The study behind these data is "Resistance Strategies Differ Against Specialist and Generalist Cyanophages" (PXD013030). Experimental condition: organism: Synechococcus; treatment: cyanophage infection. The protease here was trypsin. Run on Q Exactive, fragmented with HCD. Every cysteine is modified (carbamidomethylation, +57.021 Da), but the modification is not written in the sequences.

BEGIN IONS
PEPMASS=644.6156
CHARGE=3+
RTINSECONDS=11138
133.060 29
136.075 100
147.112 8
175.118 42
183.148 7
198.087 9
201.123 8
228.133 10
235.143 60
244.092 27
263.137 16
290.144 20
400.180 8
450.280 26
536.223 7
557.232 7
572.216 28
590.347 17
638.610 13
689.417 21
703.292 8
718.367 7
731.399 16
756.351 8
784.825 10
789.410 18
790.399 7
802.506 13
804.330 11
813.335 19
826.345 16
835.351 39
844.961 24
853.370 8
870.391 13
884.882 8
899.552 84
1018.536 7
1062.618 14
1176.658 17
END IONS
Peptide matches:
* YVTYSAFTGDASVLEDR, carrying a calcium ion in place of two protons (+37.947 Da) at an undetermined site: 90%
Measured neutral mass: 1930.825 Da
Annotated peaks:
y1 +R: 175.118
y2 +D: 290.144
y6: 718.367
y7 +A: 789.410
y13^2: 703.292
y14^2 +Y: 784.825
y15^2 +T: 835.351
y15^3: 557.232
y16^2 +V: 884.882
b2 +YV: 263.137
y15-H2O^2: 826.345
a2: 235.143
precursor-H2O^3: 638.610
internal VT: 201.123
immonium Y: 136.075